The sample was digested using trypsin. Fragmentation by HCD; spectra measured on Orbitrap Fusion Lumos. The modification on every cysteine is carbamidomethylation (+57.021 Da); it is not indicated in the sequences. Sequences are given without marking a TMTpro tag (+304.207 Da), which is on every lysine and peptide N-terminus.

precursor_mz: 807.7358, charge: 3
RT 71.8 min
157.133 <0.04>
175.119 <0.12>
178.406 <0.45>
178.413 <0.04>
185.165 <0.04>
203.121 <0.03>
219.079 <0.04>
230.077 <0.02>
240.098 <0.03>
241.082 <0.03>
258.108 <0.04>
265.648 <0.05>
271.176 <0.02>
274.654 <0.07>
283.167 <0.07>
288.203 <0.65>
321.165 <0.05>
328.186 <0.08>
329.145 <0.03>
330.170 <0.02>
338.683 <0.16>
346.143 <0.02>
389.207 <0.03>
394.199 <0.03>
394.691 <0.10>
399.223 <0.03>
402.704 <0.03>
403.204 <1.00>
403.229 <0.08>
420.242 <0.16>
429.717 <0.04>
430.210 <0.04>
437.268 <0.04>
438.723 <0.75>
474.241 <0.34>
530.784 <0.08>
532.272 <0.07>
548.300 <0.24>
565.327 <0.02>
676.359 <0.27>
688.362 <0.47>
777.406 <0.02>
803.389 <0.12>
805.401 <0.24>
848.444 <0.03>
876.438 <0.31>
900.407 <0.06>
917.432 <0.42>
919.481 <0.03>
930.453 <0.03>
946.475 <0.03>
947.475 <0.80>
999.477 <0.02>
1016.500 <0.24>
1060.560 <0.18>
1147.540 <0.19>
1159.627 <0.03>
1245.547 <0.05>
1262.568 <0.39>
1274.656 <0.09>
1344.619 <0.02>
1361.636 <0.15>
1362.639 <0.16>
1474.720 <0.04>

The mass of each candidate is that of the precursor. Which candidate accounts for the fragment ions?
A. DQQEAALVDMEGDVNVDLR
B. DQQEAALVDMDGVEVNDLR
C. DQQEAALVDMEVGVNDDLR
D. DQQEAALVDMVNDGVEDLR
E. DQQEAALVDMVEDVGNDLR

D, peptide DQQEAALVDMVNDGVEDLR. Matched ions (b and y): 17 for A, 17 for B, 18 for C, 21 for D and 19 for E.

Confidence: confident
Matched peaks: y1 +R (175.119), y2 +L (288.203), y3 +D (403.229), y4 +E (532.272), y6 +GV (688.362), y7 +D (803.389), y8 +N (917.432), y9 +V (1016.500), y10 +M (1147.540), y11 +D (1262.568), y12 +V (1361.636), y13 +L (1474.720), b1 +D (420.242), b2 +Q (548.300), b3 +Q (676.359), b4 +E (805.401), b5 +A (876.438), b6 +A (947.475), b7 +L (1060.560), b8 +V (1159.627), b9 +D (1274.656), y2-NH3 (271.176), y8-NH3 (900.407), y9-NH3 (999.477), y11-NH3 (1245.547), y12-NH3 (1344.619), b6-NH3 (930.453), a4 (777.406), a5 (848.444), a6 (919.481), int ND (230.077), int QE-H2O (240.098), int QE (258.108), int LVD (328.186), int QEA (329.145), int VDM (346.143), int ALVD (399.223), y12 13C (1362.639)